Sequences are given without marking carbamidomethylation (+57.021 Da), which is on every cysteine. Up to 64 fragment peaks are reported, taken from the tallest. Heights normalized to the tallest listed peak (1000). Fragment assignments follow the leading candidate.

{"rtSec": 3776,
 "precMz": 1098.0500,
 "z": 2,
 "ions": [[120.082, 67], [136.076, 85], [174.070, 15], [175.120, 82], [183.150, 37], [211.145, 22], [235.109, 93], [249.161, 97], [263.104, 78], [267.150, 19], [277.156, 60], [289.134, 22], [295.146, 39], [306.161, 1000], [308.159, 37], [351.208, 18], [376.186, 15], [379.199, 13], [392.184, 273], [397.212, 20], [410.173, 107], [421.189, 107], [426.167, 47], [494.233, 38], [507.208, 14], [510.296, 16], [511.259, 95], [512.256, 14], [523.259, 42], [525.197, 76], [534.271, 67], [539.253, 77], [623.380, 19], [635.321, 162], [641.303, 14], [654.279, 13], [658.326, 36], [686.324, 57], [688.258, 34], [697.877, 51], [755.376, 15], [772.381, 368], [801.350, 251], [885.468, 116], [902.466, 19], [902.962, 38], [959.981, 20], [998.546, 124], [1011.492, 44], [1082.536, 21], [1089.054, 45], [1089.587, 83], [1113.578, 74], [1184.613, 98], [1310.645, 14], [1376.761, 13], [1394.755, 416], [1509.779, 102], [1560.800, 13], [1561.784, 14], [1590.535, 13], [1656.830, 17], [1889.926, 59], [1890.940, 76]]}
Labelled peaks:
| m/z | ion |
|---|---|
| 175.120 | y1 +R |
| 306.161 | y2 +M |
| 421.189 | y3 +D |
| 534.271 | y4 +I |
| 635.321 | y5 +T |
| 772.381 | y6 +H |
| 885.468 | y7 +I |
| 998.546 | y8 +L |
| 1113.578 | y9 +D |
| 1184.613 | y10 +A |
| 1394.755 | y12 +PI |
| 697.877 | y12++ |
| 1509.779 | y13 +D |
| 1656.830 | y14 +F |
| 902.466 | y15++ +F |
| 959.981 | y16++ +D |
| 277.156 | b2 +LY |
| 392.184 | b3 +D |
| 539.253 | b4 +F |
| 686.324 | b5 +F |
| 801.350 | b6 +D |
| 1011.492 | b8 +PI |
| 1082.536 | b9 +A |
| 1310.645 | b11 +DL |
| 1560.800 | b13 +IH |
| 1889.926 | b16 +TID |
| 289.134 | y2-NH3 |
| 1376.761 | y12-H2O |
| 249.161 | a2 |
| 511.259 | a4 |
| 658.326 | a5 |
| 1089.054 | precursor-H2O++ |
| 183.150 | PI-CO internal |
| 211.145 | PI internal |
| 235.109 | DF-CO internal |
| 263.104 | DF internal |
| 267.150 | FF-CO internal |
| 295.146 | FF internal |
| 397.212 | DPIA internal |
| 410.173 | DFF internal |
| 426.167 | YDF internal |
| 510.296 | PIADL internal |
| 525.197 | DFFD internal |
| 623.380 | PIADLI internal |
| 120.082 | F immonium |
| 136.076 | Y immonium |
| 902.962 | y15++ isotope |
| 1890.940 | b16 isotope |
Putative peptide: LYDFFDPIADLIHTIDMR
Match probability: 99%
Modified residues: none | Chemical formula: C102H151N23O29S | Calculated mass: 2194.0769 Da | Mass error: +3.9 ppm | Intensity explained: 93% | Bond coverage: 15 of 17 | Protein match: Dual specificity protein phosphatase 21 (DUSP21, Q9H596) | Protein's organism: Homo sapiens | Precursor neutral mass: 2194.085 Da

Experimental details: Organism: Homo sapiens. Proteins were cut into peptides with trypsin. Peptides were fragmented with HCD.